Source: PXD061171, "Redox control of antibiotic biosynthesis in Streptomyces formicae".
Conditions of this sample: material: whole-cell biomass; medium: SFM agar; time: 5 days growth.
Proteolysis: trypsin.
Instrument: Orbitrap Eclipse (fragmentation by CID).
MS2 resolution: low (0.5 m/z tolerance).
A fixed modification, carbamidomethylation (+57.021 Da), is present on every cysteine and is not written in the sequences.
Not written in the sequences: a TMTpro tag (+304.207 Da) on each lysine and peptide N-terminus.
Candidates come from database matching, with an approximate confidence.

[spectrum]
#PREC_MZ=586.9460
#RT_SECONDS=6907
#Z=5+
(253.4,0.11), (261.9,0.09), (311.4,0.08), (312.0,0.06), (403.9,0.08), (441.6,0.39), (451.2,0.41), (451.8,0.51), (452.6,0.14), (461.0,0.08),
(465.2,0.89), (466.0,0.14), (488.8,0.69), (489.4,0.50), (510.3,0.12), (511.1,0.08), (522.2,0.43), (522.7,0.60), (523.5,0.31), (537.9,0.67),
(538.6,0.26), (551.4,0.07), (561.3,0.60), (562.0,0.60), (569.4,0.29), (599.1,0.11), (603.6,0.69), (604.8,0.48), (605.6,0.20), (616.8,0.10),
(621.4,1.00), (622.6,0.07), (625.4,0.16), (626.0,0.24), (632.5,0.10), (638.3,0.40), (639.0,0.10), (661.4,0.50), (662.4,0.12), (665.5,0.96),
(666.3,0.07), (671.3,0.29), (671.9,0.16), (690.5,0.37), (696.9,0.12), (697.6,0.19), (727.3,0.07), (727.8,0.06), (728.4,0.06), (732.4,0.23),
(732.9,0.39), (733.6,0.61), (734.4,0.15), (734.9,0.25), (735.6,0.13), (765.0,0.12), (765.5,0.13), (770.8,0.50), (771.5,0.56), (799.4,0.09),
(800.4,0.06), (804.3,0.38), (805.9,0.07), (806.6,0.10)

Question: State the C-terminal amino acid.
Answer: Lysine, K.

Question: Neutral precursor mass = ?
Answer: The calculation (m/z − 1.00728) × 5 returns 2929.694 Da.

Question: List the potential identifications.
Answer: KDADAVLAAFAETVGEIVAK (very strong, 99%)

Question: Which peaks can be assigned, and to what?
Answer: 261.9 -> y2(2+), 311.4 -> y3(2+), 451.2 -> y1, 461.0 -> y6(2+), 522.2 -> y2, 621.4 -> y3, 625.4 -> y9(2+), 696.9 -> b8(2+), 732.4 -> b9(2+)

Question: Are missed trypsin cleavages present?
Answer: Uncut after K1; total 1.

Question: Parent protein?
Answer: DNA-binding protein HU 1 (KY5_3107c, A0A291Q9G9), residues 19 to 38.

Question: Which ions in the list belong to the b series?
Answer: b8 and b9.